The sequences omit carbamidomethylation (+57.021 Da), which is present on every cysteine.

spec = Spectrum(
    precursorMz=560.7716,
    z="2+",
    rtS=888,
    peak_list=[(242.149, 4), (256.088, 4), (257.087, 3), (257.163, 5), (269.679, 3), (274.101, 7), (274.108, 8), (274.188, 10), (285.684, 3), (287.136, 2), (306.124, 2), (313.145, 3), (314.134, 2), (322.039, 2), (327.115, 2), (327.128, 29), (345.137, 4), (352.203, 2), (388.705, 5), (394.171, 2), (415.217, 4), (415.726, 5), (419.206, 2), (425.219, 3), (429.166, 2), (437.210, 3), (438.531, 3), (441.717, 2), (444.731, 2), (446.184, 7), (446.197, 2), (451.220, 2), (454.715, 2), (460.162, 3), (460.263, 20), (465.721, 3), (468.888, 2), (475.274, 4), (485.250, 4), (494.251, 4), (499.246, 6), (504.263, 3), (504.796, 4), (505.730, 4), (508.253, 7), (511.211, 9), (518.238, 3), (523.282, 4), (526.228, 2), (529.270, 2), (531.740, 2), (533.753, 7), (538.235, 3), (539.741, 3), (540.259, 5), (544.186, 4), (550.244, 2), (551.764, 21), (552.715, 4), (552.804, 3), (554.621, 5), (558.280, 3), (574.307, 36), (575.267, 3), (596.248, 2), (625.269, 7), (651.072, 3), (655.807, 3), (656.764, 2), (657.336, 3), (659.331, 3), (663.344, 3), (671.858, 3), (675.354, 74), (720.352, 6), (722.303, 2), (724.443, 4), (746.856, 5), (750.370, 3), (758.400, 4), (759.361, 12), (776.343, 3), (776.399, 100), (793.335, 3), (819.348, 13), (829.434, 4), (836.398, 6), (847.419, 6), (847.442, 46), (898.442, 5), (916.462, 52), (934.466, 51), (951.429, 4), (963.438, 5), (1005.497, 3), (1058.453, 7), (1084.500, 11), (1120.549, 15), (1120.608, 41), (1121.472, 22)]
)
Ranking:
1) DASATTNWVR: 99%
Elemental formula: C47H73N15O17; Theoretical neutral mass: 1119.5309 Da; Precursor error: -2.0 ppm; Backbone bonds with an ion: 8 of 9; From protein: Superoxide dismutase (Amuc_1592, B2ULM5); Observed mass: 1119.529 Da; Specificity: one end was not made by the enzyme; Residues the ladder does not order: V9-R10
Fragment assignments: [(256.088, "b3-H2O"), (257.163, "y2-NH3"), (274.101, "b3"), (274.188, "y2"), (327.128, "b4-H2O"), (345.137, "b4"), (388.705, "y6²⁺"), (415.217, "y7-H2O²⁺"), (446.184, "b5"), (460.263, "y3"), (494.251, "y9-H2O²⁺"), (551.764, "precursor-H2O²⁺"), (574.307, "y4"), (657.336, "y5-H2O"), (675.354, "y5"), (758.400, "y6-H2O"), (759.361, "y6-NH3"), (776.399, "y6"), (829.434, "y7-H2O"), (847.442, "y7"), (916.462, "y8-H2O"), (934.466, "y8"), (1005.497, "y9")]

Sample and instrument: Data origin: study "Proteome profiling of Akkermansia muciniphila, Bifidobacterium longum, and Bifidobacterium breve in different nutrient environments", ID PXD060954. Sample: Akkermansia muciniphila ATCC BAA-835. Recorded for this sample: strain: ATCC BAA-835; treatment: monoculture; medium: BHI base medium; material: cell pellet; time: 24 h. Enzyme used for proteolysis: trypsin. Instrument used: timsTOF Pro.